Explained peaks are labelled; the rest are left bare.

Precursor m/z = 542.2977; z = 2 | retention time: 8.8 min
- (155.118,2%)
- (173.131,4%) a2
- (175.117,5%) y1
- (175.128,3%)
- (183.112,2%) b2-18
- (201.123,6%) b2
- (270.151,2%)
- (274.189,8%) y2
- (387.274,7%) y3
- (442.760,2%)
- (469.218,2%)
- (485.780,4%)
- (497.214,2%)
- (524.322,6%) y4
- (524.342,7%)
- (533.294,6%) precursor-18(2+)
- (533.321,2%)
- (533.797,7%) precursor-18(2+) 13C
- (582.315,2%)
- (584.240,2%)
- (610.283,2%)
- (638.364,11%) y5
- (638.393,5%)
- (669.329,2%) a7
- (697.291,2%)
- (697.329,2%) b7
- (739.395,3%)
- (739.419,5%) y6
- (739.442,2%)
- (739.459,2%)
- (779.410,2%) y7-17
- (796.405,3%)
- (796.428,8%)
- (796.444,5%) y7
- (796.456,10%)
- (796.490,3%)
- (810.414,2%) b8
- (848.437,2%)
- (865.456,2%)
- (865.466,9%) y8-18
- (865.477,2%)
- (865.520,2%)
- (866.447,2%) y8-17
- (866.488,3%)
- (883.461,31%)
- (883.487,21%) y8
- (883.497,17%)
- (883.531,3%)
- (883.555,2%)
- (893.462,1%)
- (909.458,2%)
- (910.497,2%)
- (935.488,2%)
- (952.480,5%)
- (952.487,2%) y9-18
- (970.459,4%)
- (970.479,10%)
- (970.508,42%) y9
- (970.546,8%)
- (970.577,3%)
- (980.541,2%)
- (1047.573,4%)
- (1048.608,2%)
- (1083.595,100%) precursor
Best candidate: LSSGTNHIVR (confidence 99%)
Modifications: none
Formula: C45H78N16O15
Mass error: -2.2 ppm
Cleavages seen: 9 of 9
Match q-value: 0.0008
Observed mass: 1082.581 Da
Order not shown by the fragments: none

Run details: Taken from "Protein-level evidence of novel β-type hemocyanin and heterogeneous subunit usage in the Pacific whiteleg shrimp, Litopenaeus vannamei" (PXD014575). Derived from Penaeus vannamei. The study asks whether hemocyanin isoforms predicted from the genome of the Pacific whiteleg shrimp, including a β-type subunit, are present as proteins, and how they are arranged in hexamer and dodecamer oligomers. Hemocyanin oligomer fractions from shrimp hemolymph were separated by size-exclusion HPLC, and each fraction was analysed by LC-MS/MS to identify its subunit isoforms. Hemolymph hemocyanin dodecamer and hexamer fractions were separated by size-exclusion HPLC, reduced with DTT, alkylated with iodoacetic acid, digested with trypsin and cleaned on Strata-X SPE. Nano C18 LC was run on a TripleTOF 5600 in positive data-dependent acquisition mode. Sample conditions: material: hemolymph. enzyme=trypsin. The measurements were made on TripleTOF 5600.